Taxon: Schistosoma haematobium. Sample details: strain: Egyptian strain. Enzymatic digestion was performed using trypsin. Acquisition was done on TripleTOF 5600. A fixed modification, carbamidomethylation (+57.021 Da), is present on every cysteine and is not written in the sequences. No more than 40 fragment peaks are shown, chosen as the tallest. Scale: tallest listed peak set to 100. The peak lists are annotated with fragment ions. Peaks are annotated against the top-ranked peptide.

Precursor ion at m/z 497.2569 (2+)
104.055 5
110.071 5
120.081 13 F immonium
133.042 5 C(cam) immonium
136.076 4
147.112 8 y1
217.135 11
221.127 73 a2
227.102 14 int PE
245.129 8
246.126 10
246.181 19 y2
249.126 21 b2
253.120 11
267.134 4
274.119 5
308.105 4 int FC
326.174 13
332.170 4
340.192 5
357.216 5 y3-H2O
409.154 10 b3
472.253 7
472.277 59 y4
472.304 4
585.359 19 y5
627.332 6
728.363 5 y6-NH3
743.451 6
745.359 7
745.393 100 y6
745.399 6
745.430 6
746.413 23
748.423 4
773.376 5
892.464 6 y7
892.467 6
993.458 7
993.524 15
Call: TFCLPEVK (prob. 99%)
PTMs: only the fixed ones | Molecular formula: C45H72N10O13S | Calculated mass: 992.5001 Da | Mass error: -0.9 ppm | Bonds covered: 6 of 7 | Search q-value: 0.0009 | Protein match: Aldehyde dehydrogenase X, mitochondrial (ALDH1B1, A0A095A4B6) | Location: 25-32 | Observed mass: 992.499 Da